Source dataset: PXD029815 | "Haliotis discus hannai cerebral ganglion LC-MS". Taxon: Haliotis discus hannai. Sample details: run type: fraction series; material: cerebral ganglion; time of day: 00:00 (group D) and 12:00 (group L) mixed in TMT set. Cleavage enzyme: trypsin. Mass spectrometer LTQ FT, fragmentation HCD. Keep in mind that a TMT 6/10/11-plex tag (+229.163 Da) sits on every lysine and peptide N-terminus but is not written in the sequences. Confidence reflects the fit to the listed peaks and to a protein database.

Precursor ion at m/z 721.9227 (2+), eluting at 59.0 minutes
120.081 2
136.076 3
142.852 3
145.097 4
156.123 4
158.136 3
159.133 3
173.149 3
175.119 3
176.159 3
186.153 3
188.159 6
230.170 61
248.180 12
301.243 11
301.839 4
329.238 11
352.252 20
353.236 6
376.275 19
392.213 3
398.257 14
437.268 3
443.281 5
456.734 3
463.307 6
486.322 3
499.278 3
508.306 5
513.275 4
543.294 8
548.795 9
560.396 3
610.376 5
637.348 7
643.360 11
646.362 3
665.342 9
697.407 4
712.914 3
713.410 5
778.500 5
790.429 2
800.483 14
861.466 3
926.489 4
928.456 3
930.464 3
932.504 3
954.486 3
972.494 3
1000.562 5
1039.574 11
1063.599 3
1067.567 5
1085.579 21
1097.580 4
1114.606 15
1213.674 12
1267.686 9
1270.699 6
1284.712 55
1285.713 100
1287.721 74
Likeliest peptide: VNAEFAALK with a sodium ion in place of a proton (+21.982 Da); the site is not settled (prob. 90%)
Source protein: Paramyosin (A0A286QYA2) | Protein positions: 286-294
Peak assignments: imm(F) = 120.081 | whole tag = 230.170 | a1 = 301.243 | b1 = 329.238 | y1 = 376.275 | b2 = 443.281 | a3 = 486.322 | y3 = 560.396 | a4 = 637.348 | b4 = 665.342 | prec-H2O++ = 712.914 | prec-NH3++ = 713.410 | y5 = 778.500 | a7 = 926.489 | b7 = 954.486 | y7 = 1000.562 | a8 = 1039.574 | b8 = 1067.567 | y8-NH3 = 1097.580 | y8 = 1114.606